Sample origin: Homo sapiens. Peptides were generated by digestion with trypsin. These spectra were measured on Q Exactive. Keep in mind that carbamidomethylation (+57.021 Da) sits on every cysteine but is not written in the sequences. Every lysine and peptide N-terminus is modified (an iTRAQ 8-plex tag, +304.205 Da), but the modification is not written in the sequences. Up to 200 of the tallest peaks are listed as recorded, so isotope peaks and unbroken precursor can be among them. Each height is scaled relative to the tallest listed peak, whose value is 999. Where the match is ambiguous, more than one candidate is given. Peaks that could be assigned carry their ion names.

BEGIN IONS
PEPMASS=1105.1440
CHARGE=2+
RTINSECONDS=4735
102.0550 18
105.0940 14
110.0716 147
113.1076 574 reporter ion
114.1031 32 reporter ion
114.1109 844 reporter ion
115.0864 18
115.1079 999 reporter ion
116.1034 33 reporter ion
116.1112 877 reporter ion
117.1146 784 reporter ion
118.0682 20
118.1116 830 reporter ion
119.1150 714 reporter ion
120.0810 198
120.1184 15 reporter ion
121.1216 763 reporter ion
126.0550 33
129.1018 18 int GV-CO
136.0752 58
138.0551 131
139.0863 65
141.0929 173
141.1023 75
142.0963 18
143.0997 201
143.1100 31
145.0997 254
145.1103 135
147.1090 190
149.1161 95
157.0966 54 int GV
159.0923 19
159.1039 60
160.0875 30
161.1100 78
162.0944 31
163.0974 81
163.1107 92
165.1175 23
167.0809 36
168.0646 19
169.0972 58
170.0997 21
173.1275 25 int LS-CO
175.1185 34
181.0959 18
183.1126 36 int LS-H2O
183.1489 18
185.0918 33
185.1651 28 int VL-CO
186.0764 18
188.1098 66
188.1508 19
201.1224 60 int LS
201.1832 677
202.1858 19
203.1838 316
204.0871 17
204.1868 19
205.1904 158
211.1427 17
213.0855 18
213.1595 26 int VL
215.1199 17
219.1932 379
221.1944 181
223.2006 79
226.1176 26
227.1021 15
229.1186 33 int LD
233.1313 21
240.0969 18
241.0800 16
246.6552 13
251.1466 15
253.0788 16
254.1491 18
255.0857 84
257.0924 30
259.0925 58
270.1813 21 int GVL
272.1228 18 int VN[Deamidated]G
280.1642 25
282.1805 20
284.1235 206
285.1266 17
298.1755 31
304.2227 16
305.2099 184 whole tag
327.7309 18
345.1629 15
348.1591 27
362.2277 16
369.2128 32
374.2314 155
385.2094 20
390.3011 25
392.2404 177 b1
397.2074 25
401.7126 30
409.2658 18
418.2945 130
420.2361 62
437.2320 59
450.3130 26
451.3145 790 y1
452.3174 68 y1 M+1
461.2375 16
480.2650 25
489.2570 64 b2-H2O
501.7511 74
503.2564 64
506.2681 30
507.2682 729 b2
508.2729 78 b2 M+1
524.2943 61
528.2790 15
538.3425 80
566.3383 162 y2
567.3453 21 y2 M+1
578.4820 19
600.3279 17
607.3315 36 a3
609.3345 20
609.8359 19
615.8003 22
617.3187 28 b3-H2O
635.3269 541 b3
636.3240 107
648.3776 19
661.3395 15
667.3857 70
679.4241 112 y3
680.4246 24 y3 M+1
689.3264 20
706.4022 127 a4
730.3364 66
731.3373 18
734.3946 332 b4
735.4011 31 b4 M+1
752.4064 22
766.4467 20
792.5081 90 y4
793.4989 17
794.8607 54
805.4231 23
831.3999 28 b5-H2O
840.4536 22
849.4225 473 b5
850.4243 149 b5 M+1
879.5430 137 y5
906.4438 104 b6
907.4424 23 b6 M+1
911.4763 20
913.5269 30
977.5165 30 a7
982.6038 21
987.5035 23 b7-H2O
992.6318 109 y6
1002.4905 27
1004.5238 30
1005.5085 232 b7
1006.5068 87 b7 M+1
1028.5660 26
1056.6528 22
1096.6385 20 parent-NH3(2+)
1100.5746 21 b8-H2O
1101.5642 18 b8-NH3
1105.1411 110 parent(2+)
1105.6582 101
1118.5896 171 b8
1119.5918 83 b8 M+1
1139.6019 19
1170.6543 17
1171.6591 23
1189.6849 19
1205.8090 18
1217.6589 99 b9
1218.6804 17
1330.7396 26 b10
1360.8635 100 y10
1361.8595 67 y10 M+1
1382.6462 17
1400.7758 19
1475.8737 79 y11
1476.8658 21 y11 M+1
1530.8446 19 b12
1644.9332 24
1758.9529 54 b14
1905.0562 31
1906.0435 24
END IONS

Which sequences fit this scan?
SDQVN[Deamidated]GVLVLSLLDK (99%)

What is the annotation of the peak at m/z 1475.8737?
Assignment for m/z 1475.8737: y11, i.e. the last 11 residues (NGVLVLSLLDK), charge 1+.

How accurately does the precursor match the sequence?
Error -4.2 ppm vs. calculated m/z 1105.1486.

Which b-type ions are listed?
b1, b2, b3, b4, b5, b6, b7, b8, b9, b10, b12 and b14.

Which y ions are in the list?
y1, y2, y3, y4, y5, y6, y10 and y11.